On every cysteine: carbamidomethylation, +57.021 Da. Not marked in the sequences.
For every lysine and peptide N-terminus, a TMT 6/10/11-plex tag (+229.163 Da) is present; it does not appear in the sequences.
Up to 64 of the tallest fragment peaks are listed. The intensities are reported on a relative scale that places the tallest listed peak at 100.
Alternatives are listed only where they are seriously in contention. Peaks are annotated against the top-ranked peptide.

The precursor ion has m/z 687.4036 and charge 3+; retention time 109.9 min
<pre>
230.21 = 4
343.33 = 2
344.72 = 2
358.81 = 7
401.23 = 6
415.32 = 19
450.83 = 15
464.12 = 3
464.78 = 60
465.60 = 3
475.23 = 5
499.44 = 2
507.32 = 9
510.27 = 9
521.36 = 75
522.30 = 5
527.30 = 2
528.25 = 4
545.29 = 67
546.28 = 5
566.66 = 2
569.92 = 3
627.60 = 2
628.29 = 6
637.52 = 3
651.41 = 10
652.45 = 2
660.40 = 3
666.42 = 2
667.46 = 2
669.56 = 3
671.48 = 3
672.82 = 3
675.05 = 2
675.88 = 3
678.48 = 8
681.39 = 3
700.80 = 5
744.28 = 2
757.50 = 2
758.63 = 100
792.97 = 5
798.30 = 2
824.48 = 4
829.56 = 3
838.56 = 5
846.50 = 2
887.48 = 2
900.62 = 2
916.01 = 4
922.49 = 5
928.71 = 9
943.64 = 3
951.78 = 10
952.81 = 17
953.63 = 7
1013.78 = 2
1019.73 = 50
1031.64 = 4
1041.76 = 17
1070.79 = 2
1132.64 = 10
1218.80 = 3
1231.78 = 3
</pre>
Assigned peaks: 358.81 = b2^2, 415.32 = b3^2, 464.78 = b4^2, 510.27 = y8^2, 521.36 = b5^2, 527.30 = y4-H2O, 545.29 = y4, 546.28 = y4 13C, 569.92 = b6^2, 651.41 = b7^2, 660.40 = y5, 672.82 = y11^2, 758.63 = b9^2, 829.56 = b3, 838.56 = b10^2, 922.49 = y7, 928.71 = b4, 943.64 = b12^2, 1013.78 = a5, 1019.73 = y8, 1041.76 = b5, 1132.64 = y9, 1231.78 = y10
Matches:
1) EKLVLPYVDCPIR (prob. 0.99)
Modified residues: only the fixed ones; Theoretical neutral mass: 2059.1906 Da; Error: -0.8 ppm; Share of listed intensity explained: 73%; Cleavages seen: 10 of 12; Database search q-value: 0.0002; Taxon: Paratrimastix pyriformis; Observed mass: 2059.189 Da; Order not fixed by the main ion series: E1-K2, P11-I12

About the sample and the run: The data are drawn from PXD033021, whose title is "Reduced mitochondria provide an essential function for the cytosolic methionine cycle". Sampled organism(s): Paratrimastix pyriformis. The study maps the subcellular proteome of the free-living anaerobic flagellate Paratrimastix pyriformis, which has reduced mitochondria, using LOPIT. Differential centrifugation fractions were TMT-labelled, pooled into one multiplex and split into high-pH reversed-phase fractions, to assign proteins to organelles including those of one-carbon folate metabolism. Sample conditions: material: cells; tmt channels: differential centrifugation subcellular fractions (LOPIT). The protease used was trypsin. MS2 spectra: CID, acquired on Orbitrap Fusion. MS2 resolution: low (0.5 m/z tolerance).